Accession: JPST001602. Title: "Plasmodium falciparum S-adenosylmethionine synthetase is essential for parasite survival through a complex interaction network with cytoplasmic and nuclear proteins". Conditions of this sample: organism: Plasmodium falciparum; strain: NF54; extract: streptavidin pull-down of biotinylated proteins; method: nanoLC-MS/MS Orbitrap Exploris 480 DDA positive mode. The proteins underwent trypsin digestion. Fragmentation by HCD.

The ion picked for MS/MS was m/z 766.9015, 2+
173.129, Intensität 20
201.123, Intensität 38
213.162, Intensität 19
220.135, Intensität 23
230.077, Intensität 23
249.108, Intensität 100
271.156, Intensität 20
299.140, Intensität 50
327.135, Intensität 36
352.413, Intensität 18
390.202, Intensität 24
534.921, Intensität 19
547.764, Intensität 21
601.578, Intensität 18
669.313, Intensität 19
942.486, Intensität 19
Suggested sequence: YYFVDLGTILVTE - about even
Measured neutral mass: 1531.788 Da
Matched peaks: 249.11 is y2 +TE, 327.14 is b2 +YY, 299.14 is a2